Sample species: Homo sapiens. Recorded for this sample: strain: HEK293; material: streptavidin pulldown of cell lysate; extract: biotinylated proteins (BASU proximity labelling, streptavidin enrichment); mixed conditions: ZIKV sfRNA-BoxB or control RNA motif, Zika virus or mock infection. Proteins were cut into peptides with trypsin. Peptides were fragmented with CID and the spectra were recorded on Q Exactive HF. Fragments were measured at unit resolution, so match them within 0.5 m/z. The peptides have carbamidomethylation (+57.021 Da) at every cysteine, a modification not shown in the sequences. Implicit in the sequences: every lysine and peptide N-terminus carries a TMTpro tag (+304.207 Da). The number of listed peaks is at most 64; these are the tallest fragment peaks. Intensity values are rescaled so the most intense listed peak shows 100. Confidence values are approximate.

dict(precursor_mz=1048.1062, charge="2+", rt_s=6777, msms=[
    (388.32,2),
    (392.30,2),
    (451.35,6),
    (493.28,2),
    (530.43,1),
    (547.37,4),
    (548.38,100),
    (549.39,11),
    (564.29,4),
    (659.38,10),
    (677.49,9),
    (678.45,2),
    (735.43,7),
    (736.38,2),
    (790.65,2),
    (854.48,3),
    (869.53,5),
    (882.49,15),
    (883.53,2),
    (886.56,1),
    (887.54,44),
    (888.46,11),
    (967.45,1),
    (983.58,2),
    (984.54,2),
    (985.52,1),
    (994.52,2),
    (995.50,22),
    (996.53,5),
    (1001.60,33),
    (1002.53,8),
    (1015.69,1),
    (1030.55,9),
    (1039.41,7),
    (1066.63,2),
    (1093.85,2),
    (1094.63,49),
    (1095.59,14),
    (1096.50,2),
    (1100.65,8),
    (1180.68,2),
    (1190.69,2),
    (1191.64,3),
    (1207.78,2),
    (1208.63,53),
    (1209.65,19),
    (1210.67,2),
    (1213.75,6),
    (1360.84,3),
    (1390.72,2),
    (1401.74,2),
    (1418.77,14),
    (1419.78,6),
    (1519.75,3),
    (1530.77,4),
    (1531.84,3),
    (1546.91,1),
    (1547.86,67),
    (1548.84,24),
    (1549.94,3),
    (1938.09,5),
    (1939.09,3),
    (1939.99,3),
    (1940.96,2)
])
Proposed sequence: STAGNFLVNPLEPK
Confidence in the match: 99%
PTMs: only the fixed ones | Theoretical neutral mass: 2094.1970 Da | Share of listed intensity explained: 91% | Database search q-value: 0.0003 | Protein's organism: Homo sapiens
Peak identities:
m/z 392.30: b1
m/z 451.35: y1
m/z 493.28: b2
m/z 547.37: b3-NH3
m/z 548.38: y2
m/z 549.39: y2 iso1
m/z 564.29: b3
m/z 659.38: y3-H2O
m/z 677.49: y3
m/z 678.45: y3 iso1
m/z 735.43: b5
m/z 736.38: b5 iso1
m/z 790.65: y4
m/z 854.48: a6
m/z 869.53: y5-H2O
m/z 882.49: b6
m/z 883.53: b6 iso1
m/z 887.54: y5
m/z 888.46: y5 iso1
m/z 983.58: y6-H2O
m/z 984.54: y6-NH3
m/z 985.52: y6-NH3 iso1
m/z 995.50: b7
m/z 996.53: b7 iso1
m/z 1001.60: y6
m/z 1002.53: y6 iso1
m/z 1066.63: a8
m/z 1094.63: b8
m/z 1095.59: b8 iso1
m/z 1100.65: y7
m/z 1180.68: a9
m/z 1190.69: b9-H2O
m/z 1191.64: b9-NH3
m/z 1208.63: b9
m/z 1209.65: b9 iso1
m/z 1213.75: y8
m/z 1360.84: y9
m/z 1390.72: a11
m/z 1401.74: b11-NH3
m/z 1418.77: b11
m/z 1419.78: b11 iso1
m/z 1530.77: b12-NH3
m/z 1547.86: b12
m/z 1548.84: b12 iso1